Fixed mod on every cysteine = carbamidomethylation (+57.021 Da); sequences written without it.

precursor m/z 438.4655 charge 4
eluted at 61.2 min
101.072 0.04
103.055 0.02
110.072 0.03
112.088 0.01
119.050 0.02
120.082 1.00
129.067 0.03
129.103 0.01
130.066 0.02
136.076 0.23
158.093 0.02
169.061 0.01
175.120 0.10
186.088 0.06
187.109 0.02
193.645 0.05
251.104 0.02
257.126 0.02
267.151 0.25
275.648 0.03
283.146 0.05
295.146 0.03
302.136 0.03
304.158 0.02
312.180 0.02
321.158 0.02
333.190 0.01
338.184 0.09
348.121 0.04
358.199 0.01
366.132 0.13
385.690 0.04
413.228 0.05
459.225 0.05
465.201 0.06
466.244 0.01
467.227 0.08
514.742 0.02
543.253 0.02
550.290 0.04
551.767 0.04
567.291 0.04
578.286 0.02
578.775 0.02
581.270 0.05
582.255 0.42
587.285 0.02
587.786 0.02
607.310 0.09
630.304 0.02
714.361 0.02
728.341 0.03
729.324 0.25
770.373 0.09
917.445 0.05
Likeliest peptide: YSDVIAGQFYGHTHR
How sure: firm, 99%
Theoretical neutral mass: 1749.8223 Da; Error: +6.0 ppm; Share of listed intensity explained: 62%; Cleavages seen: 12 of 14; Source protein: Cyclic GMP-AMP phosphodiesterase SMPDL3A (SMPDL3A, Q92484); Residues: 282-296; Organism: Homo sapiens; Measured neutral mass: 1749.833 Da; Order not shown by the fragments: Y1-S2, G7-Q8
Fragment ions:
175.12 → y1
312.18 → y2
413.23 → y3
550.29 → y4
275.65 → y4++
607.31 → y5
304.16 → y5++
770.37 → y6
385.69 → y6++
917.45 → y7
459.23 → y7++
551.77 → y9++
587.29 → y10++
251.10 → b2
366.13 → b3
465.20 → b4
578.29 → b5
158.09 → y1-NH3
514.74 → y8-NH3++
543.25 → y9-NH3++
578.78 → y10-NH3++
348.12 → b3-H2O
129.07 → int(AG)
186.09 → int(GQ)
257.13 → int(AGQ)
302.14 → int(SDV)
101.07 → Imm-Q
110.07 → Imm-H
112.09 → Imm-R-NH3
120.08 → Imm-F
136.08 → Imm-Y
587.79 → y10++ iso1

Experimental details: The sample material stems from Homo sapiens. Sample conditions: material: saliva; clinical group: healthy; fraction: 4. The digestion used trypsin. Peptide fragmentation: HCD.